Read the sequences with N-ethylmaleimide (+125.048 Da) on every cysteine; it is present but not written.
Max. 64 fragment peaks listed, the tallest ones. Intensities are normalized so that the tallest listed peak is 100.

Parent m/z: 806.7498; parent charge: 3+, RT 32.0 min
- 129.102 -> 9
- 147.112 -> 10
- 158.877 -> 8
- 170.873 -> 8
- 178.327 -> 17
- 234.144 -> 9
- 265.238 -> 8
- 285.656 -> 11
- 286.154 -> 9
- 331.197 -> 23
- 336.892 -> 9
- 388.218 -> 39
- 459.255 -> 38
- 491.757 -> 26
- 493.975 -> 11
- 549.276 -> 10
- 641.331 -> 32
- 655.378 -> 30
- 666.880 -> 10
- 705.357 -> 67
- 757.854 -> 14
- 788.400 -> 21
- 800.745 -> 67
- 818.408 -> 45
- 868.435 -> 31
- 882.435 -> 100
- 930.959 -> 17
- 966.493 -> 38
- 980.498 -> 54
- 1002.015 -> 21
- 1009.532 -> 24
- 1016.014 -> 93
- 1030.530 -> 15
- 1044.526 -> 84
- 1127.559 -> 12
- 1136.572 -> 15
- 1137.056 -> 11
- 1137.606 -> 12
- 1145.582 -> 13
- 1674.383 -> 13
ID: REQRPVSEGIEQPEQPVAGPSK
Probability: 0.99
Modified residues: none | Molecular formula: C102H168N32O36 | Bonds covered: 13 of 21 | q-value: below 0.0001 | Precursor neutral mass: 2417.228 Da | Specificity: one end was not made by the enzyme | Stretches of unproven order: R1-E2, Q3-R4, P5-E8, G9-E11, P13-E14
Ion assignments: y1-H2O 129.102; y1 147.112; y2 234.144; b4^2 285.656; b2 286.154; y3 331.197; y4 388.218; y5 459.255; b8^2 491.757; b11^2 641.331; y7 655.378; b12^2 705.357; prec-H2O^3 800.745; b14^2 818.408; b15^2 882.435; b16^2 930.959; b17^2 980.498; y10 1009.532; b18^2 1016.014; b19^2 1044.526; b21-H2O^2 1127.559; b21^2 1136.572

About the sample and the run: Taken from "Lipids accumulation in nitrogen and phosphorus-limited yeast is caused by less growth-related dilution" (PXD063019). Organisms in this study: Yarrowia lipolytica and Rhodotorula toruloides. Experimental condition: strain: IFO0880; material: cells; method: label-free data-dependent acquisition, Orbitrap Fusion Lumos. The proteins had been digested by trypsin. Peptide fragmentation: HCD.